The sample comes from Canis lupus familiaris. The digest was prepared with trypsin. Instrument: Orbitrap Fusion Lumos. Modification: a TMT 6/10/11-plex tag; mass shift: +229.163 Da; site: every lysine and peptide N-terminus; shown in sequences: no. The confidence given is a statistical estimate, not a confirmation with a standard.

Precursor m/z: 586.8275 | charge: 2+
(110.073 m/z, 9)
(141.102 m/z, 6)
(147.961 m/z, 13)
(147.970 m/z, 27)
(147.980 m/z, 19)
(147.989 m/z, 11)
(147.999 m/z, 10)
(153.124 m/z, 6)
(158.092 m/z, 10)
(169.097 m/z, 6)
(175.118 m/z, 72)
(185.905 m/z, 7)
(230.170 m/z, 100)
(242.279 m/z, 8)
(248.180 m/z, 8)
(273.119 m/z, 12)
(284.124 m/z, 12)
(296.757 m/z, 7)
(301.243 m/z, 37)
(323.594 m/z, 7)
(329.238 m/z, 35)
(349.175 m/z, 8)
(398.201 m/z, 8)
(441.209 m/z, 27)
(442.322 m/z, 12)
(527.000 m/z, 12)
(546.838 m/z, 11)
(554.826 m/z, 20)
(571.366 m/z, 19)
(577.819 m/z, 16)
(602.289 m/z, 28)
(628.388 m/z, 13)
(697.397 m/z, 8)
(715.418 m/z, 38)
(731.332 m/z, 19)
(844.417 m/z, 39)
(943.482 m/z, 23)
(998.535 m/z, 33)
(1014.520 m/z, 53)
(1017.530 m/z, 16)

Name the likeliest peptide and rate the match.
VIEGSPADR (99%)

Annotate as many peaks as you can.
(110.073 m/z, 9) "n/a"
(141.102 m/z, 6) "int(PA-CO)"
(147.961 m/z, 13) "n/a"
(147.970 m/z, 27) "n/a"
(147.980 m/z, 19) "n/a"
(147.989 m/z, 11) "n/a"
(147.999 m/z, 10) "n/a"
(153.124 m/z, 6) "n/a"
(158.092 m/z, 10) "y1-NH3+"
(169.097 m/z, 6) "int(PA)"
(175.118 m/z, 72) "y1+"
(185.905 m/z, 7) "n/a"
(230.170 m/z, 100) "whole tag"
(242.279 m/z, 8) "n/a"
(248.180 m/z, 8) "n/a"
(273.119 m/z, 12) "y2-NH3+"
(284.124 m/z, 12) "int(PAD)"
(296.757 m/z, 7) "n/a"
(301.243 m/z, 37) "a1+"
(323.594 m/z, 7) "n/a"
(329.238 m/z, 35) "b1+"
(349.175 m/z, 8) "n/a"
(398.201 m/z, 8) "n/a"
(441.209 m/z, 27) "y4-NH3+"
(442.322 m/z, 12) "b2+"
(527.000 m/z, 12) "n/a"
(546.838 m/z, 11) "n/a"
(554.826 m/z, 20) "n/a"
(571.366 m/z, 19) "b3+"
(577.819 m/z, 16) "precursor-H2O++"
(602.289 m/z, 28) "y6+"
(628.388 m/z, 13) "b4+"
(697.397 m/z, 8) "n/a"
(715.418 m/z, 38) "b5+"
(731.332 m/z, 19) "y7+"
(844.417 m/z, 39) "y8+"
(943.482 m/z, 23) "n/a"
(998.535 m/z, 33) "b8+"
(1014.520 m/z, 53) "n/a"
(1017.530 m/z, 16) "n/a"

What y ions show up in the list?
y1, y6, y7 and y8.

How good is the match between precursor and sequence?
Calculated m/z: 586.8273; error: +0.4 ppm.